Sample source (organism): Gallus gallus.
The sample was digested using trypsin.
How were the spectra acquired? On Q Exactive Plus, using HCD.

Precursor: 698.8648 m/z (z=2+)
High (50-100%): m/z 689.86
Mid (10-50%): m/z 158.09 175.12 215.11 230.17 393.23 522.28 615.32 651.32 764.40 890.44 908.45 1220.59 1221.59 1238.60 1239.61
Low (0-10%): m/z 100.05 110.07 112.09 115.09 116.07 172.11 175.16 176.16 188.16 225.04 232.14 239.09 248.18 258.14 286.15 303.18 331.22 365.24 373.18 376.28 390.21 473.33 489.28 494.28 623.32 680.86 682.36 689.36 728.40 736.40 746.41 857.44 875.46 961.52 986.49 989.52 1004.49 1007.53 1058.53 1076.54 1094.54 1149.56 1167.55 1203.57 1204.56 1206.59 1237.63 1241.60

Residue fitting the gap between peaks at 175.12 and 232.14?
Observed 57.02, residue mass 57.02, matched to glycine (G).

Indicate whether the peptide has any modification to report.
Yes. The peptide carries the following: a TMT 6/10/11-plex tag on the N-terminus.

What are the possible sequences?
#1 [TMT6plex]-YEELQTTAGR (0.99)

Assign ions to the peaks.
immonium R-NH3 112.09, y1-NH3 158.09, y1 175.12, y2-NH3 215.11, tag ion 230.17, y2 232.14, y3-NH3 286.15, y3 303.18, a1 365.24, b1 393.23, a2 494.28, b2 522.28, y6-H2O 615.32, a3 623.32, b3 651.32, parent-H2O(2+) 689.86, y7-H2O 728.40, y7 746.41, b4 764.40, y8-H2O 857.44, y8 875.46, y9-H2O 986.49, y9 1004.49, b7-H2O 1076.54

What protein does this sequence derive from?
IF rod domain-containing protein (KRT75L2, A0A8V1A4P1), residues 389 to 398.

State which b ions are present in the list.
b1, b2, b3 and b4.

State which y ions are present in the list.
y1, y2, y3, y7, y8 and y9.